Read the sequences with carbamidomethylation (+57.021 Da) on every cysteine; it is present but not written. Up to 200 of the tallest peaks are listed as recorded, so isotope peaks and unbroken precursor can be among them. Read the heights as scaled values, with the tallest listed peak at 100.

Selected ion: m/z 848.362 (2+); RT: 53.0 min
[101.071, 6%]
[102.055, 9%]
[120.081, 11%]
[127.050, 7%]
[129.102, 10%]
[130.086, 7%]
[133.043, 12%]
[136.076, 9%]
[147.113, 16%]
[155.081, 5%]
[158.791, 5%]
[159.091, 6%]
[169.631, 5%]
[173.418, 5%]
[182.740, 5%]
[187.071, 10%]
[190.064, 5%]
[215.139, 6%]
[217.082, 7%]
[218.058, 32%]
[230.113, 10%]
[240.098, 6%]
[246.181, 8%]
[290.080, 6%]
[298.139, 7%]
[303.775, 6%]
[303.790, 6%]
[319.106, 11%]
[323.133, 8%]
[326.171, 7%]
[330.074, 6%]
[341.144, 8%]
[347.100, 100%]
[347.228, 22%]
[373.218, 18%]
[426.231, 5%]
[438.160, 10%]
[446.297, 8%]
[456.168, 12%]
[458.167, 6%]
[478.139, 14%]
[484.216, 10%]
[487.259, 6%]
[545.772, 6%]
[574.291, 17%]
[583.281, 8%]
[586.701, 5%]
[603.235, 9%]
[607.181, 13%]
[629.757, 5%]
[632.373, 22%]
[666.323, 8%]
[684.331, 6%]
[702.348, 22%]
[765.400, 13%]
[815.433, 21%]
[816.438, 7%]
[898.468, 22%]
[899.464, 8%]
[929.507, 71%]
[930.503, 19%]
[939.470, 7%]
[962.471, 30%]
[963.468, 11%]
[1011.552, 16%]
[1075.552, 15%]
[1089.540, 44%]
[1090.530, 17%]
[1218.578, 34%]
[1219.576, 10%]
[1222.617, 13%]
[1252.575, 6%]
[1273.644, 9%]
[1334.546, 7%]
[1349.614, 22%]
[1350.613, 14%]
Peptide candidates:
#1 CGEMECPAEWVTVK | 99%
Monoisotopic mass: 1694.7103 Da; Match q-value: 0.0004; Precursor neutral mass: 1694.709 Da; Order taken from the database: C1-G2, P7-E9
Peak identities: 347.100 is b3, 929.507 is y8, 1089.540 is y9, 1218.578 is y10, 218.058 is b2, 1349.614 is y11, 632.373 is y5, 347.228 is y3, 815.433 is y7-NH3, 930.503 is y8 M+1, 147.113 is y1, 1350.613 is y11 M+1, 478.139 is b4, 607.181 is b5, 133.043 is a1, 319.106 is a3, 484.216 is int. PAEW, 187.071 is int. GE, 129.102 is y1-H2O, 1219.576 is y10 M+1, 102.055 is Imm-E, 446.297 is y4, 583.281 is int. PAEWV, 246.181 is y2, 298.139 is int. PAE, 816.438 is y7-NH3 M+1, 130.086 is y1-NH3, 290.080 is int. EC, 458.167 is int. ECPA, 159.091 is Imm-W, 684.331 is int. PAEWVT, 190.064 is a2

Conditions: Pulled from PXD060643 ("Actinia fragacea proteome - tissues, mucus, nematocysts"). In terms of species, the sample is from Actinia fragacea. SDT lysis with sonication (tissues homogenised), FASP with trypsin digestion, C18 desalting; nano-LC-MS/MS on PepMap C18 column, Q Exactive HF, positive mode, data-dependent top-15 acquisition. Sample details: extract: SDT buffer protein extract, trypsin digest. Protease: trypsin. Instrument and fragmentation method: Q Exactive HF, HCD.